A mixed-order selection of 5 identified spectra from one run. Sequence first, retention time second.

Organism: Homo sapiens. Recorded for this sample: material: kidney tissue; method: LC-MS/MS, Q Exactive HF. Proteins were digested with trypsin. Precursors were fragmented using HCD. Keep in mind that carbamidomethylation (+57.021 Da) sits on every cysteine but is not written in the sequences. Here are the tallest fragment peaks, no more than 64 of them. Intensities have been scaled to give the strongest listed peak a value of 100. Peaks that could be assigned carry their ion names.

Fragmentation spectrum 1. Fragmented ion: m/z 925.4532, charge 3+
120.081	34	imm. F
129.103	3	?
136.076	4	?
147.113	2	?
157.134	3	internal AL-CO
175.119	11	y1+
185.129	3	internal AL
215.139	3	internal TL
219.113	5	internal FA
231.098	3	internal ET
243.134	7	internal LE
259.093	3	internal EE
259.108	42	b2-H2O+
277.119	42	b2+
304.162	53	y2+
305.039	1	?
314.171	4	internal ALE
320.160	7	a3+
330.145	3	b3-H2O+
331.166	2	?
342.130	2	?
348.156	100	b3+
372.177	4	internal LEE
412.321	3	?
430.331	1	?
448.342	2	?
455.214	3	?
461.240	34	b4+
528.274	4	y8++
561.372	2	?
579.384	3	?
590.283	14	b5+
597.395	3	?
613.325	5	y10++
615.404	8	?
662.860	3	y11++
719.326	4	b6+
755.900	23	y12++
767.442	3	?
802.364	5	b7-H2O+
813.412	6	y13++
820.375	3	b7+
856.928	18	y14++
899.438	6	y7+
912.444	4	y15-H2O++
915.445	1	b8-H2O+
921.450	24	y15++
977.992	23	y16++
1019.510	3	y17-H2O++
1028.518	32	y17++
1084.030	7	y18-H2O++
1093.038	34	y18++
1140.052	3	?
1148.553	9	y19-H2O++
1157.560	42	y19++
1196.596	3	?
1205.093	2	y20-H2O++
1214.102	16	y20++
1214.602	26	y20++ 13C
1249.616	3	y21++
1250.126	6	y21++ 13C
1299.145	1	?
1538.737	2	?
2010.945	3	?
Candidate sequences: {"(ac)-SFALEETLESDWVAVRPHVFDER": "99%"}
Recorded at 105.2 min

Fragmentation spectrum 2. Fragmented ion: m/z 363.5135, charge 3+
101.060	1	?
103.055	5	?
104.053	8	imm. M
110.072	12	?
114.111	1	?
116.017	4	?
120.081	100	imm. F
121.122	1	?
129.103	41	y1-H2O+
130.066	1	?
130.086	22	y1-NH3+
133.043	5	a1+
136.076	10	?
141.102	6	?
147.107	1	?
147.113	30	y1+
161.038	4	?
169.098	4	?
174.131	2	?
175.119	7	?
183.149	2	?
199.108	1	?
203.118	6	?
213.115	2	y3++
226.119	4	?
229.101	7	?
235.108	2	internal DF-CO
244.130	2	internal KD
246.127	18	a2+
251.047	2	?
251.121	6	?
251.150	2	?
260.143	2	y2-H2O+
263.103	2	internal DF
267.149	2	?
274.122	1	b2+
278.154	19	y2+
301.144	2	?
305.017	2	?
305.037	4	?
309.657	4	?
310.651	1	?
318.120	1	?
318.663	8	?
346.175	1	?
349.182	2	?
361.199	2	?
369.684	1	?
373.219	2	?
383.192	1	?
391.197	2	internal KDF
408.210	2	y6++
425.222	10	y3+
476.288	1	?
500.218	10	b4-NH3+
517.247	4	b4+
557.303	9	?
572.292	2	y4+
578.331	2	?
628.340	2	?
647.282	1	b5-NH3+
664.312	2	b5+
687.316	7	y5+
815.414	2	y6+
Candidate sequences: {"CIKDFFMK": "99%"}
Recorded at 57.0 min

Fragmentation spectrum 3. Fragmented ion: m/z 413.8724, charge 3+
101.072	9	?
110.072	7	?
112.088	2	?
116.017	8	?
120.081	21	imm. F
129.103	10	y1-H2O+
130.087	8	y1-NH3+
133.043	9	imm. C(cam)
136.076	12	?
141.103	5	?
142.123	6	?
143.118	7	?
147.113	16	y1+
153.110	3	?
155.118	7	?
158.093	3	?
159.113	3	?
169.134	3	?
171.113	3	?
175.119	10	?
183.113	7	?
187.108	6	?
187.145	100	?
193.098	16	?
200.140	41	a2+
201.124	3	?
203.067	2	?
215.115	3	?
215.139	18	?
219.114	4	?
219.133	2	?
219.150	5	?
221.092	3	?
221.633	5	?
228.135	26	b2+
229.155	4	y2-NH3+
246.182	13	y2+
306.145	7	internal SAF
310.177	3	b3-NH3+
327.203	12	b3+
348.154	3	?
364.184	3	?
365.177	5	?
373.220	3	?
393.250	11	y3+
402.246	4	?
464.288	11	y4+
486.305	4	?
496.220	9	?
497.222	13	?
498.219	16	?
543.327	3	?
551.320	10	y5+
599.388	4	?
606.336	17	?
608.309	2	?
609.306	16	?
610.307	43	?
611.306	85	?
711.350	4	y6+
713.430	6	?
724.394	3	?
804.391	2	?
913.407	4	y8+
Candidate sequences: {"NIVSDCSAFVK": "99%"}
Recorded at 48.4 min

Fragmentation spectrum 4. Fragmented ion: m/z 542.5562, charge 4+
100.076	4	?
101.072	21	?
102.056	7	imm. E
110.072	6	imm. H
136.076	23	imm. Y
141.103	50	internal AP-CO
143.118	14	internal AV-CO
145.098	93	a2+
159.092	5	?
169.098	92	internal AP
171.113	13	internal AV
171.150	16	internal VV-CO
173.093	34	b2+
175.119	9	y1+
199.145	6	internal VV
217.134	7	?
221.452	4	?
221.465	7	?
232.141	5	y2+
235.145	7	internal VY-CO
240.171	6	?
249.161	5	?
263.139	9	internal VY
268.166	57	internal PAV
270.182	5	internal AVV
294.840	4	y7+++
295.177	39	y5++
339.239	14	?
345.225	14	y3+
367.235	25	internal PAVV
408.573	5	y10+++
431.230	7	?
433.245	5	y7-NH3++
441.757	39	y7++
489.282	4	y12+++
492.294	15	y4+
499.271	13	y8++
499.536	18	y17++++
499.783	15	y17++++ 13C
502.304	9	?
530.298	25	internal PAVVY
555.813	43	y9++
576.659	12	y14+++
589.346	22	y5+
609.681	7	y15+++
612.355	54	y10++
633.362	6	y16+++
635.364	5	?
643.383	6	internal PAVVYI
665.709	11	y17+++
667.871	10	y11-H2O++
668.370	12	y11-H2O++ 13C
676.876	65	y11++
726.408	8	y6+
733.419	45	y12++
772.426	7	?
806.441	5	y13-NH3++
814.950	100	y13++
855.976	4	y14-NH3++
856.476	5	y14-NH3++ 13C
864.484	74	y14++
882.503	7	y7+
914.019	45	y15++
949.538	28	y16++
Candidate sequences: {"TAPAVVYIEILDRHPFLGR": "99%"}
Recorded at 94.8 min

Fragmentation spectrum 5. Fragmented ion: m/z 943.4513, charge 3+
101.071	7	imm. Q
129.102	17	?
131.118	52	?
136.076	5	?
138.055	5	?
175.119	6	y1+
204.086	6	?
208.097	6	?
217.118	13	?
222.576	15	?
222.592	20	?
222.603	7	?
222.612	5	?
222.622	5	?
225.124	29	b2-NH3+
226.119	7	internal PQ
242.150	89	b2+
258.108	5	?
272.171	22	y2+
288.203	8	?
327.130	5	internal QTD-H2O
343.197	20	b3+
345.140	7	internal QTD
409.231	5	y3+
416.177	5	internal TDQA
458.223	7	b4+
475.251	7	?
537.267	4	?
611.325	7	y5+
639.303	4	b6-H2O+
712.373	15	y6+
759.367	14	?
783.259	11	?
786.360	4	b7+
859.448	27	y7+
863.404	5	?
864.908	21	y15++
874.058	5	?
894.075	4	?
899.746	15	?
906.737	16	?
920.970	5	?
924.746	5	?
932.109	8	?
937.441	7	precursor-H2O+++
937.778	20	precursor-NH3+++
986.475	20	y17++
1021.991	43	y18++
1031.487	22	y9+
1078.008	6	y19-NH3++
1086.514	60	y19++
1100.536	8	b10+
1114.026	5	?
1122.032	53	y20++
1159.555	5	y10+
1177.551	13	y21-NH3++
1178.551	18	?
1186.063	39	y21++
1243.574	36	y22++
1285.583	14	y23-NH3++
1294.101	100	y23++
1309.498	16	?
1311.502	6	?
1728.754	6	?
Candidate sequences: {"LQTDQAEASRPQWGTQGDFTTTHPR": "99%"}
Recorded at 44.0 min